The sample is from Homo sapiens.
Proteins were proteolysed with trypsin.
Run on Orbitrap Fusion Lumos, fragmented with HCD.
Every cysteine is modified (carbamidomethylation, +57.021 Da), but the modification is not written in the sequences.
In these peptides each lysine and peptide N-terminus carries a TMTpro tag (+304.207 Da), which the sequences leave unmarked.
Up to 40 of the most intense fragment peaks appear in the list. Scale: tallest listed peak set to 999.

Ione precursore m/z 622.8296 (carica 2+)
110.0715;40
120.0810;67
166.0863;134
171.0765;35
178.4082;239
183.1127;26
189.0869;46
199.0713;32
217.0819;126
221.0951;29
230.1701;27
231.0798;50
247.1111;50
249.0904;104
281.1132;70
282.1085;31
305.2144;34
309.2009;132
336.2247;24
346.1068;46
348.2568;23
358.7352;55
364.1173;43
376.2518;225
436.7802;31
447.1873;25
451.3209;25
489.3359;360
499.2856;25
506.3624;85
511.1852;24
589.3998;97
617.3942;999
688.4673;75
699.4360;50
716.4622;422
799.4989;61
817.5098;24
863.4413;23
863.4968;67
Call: ALQVM[Oxidation]TDF
ID confidence: 0.99
Modifications: oxidation on M5 | Calculated monoisotopic mass: 1243.6443 Da | Species: Homo sapiens
Peak identities:
166.0863 → y1
281.1132 → y2
376.2518 → b1
489.3359 → b2
617.3942 → b3
716.4622 → b4
863.4968 → b5
511.1852 → y4-H2O
699.4360 → b4-NH3
799.4989 → b5-CH4SO
348.2568 → a1
589.3998 → a3
688.4673 → a4
189.0869 → int. TD-CO
199.0713 → int. TD-H2O
217.0819 → int. TD
221.0951 → int. M[Oxidation]T-CO
231.0798 → int. M[Oxidation]T-H2O
247.1111 → int. VM[Oxidation]
249.0904 → int. M[Oxidation]T
346.1068 → int. M[Oxidation]TD-H2O
364.1173 → int. M[Oxidation]TD
120.0810 → imm(F)
305.2144 → whole tag